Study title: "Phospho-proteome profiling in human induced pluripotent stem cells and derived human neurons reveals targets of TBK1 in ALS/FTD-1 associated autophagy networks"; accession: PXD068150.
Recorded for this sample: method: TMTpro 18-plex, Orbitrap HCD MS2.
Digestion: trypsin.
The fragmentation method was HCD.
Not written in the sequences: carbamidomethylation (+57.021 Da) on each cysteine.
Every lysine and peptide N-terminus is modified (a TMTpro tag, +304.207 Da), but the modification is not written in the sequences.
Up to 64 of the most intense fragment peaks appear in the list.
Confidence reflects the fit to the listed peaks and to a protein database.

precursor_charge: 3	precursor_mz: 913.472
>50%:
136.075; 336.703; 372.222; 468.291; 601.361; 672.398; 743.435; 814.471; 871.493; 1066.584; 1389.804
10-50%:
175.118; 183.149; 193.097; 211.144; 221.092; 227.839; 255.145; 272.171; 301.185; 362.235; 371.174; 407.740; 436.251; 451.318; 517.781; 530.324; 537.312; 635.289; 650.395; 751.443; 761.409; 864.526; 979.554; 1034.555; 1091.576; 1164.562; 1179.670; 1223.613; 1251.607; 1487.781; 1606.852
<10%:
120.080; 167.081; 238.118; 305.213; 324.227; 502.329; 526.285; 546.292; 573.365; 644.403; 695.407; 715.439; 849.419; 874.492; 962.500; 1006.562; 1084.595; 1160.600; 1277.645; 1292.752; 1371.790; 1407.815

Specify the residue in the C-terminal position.
R (arginine).

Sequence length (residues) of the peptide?
Residues: 24.

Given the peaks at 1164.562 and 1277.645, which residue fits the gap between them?
A difference of 113.083 is observed; it matches leucine or isoleucine (L/I), residue mass 113.084.

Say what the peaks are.
136.08 [imm(Y)]; 175.12 [y1]; 183.15 [internal PL-CO]; 193.10 [internal GY-CO]; 211.14 [internal PL]; 221.09 [internal GY]; 255.15 [y2-NH3]; 272.17 [y2]; 305.21 [tag ion]; 324.23 [internal PLL]; 362.24 [b1]; 371.17 [internal CPL]; 468.29 [y4]; 502.33 [a3]; 526.29 [internal PLLSD]; 530.32 [b3]; 537.31 [y5-H3PO4]; 573.37 [a4]; 601.36 [b4]; 635.29 [y5]; 644.40 [a5]; 650.40 [y6-H3PO4]; 672.40 [b5]; 695.41 [y13-H3PO4^2]; 715.44 [a6]; 743.44 [b6]; 751.44 [y7-H3PO4]; 814.47 [b7]; 849.42 [y7]; 864.53 [y8-H3PO4]; 871.49 [b8]; 962.50 [y8]; 979.55 [y9-H3PO4]; 1006.56 [a9]; 1034.56 [b9]; 1066.58 [y10-H3PO4]; 1091.58 [b10]; 1164.56 [y10]; 1179.67 [y11-H3PO4]; 1223.61 [a11]; 1251.61 [b11]; 1277.65 [y11]; 1292.75 [y12-H3PO4]; 1389.80 [y13-H3PO4]; 1487.78 [y13]; 1606.85 [y15-H3PO4]

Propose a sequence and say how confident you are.
GPAAAAAGYGCPLLSDLTLS(+79.97)PVPR, probability 0.99

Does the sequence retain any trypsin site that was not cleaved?
Zero.

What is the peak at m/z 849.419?
m/z 849.419 is y7: the last 7 residues (TLSPVPR), charge 1+.

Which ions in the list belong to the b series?
b1, b3, b4, b5, b6, b7, b8, b9, b10 and b11.

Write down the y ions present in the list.
y1, y2, y4, y5, y7, y8, y10, y11 and y13.